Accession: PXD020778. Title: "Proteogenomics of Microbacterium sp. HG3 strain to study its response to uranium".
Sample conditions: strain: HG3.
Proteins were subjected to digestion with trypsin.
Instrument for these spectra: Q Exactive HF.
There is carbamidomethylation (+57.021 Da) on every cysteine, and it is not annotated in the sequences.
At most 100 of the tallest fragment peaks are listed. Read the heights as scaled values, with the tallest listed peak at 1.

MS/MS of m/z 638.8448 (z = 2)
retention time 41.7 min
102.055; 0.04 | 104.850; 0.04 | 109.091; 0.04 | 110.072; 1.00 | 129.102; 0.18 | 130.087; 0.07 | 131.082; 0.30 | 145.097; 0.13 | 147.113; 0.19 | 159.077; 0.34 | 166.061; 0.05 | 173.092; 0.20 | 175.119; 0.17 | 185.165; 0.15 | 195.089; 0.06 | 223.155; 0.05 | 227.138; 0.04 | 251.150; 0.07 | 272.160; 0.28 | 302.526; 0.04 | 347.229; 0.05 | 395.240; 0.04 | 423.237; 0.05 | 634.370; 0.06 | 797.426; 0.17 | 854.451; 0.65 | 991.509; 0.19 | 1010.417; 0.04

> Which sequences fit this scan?
TALHGYAVAFAR
Estimated confidence: 99%

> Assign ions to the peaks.
175.119  y(1)
634.370  y(6)
797.426  y(7)
854.451  y(8)
991.509  y(9)
173.092  b(2)
423.237  b(4)
145.097  a(2)
395.240  a(4)
195.089  int HG
223.155  int LH-CO
251.150  int LH
110.072  immonium H

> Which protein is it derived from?
Pyruvate carboxylase (MLI01_11040, A0A4Y4B617, Microbacterium maritypicum), residues 253 to 264 (not unique: other genes encoding it, 3).

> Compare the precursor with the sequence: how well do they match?
m/z calculated: 638.8435. Resulting error: +2.1 ppm.

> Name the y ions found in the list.
y1, y6, y7, y8 and y9.